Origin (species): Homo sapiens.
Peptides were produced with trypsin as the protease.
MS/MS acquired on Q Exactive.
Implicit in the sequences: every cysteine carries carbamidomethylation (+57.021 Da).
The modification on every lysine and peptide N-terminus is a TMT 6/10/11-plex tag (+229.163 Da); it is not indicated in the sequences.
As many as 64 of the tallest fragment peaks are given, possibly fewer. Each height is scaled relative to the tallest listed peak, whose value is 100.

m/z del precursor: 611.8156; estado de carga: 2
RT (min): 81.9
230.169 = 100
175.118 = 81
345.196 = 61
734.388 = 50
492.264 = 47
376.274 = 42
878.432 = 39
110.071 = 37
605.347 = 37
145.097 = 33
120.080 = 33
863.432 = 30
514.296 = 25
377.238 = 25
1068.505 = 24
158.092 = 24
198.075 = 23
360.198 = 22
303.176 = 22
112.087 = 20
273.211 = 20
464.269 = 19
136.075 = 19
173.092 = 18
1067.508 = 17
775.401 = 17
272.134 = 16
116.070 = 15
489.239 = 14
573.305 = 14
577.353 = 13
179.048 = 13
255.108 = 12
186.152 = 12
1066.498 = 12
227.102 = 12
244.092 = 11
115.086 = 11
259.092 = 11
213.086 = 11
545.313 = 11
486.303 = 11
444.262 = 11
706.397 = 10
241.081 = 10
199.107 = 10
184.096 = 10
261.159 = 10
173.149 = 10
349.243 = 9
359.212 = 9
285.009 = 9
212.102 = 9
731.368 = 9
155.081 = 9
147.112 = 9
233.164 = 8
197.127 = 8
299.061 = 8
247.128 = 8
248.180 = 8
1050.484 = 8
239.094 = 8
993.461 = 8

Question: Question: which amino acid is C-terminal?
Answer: R = arginine.

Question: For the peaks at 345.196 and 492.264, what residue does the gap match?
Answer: The observed gap, 147.068, agrees with the residue mass of phenylalanine (F), 147.068.

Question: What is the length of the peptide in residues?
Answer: Residue count: 8.

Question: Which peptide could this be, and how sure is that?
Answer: DFLEEANR
Match confidence: 0.99

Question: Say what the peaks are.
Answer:
112.087	imm R-17
120.080	imm F
158.092	y1-17
175.118	y1
230.169	whole tag
272.134	y2-17
345.196	b1
360.198	y3
464.269	a2
489.239	y4
492.264	b2
577.353	a3
605.347	b3
706.397	a4
731.368	y6
734.388	b4
863.432	b5
878.432	y7

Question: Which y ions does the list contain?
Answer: y1, y3, y4, y6 and y7.

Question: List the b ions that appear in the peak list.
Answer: b1, b2, b3, b4 and b5.

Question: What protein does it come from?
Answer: Ribosomal RNA-processing protein 8 (RRP8, O43159), residues 373 to 380.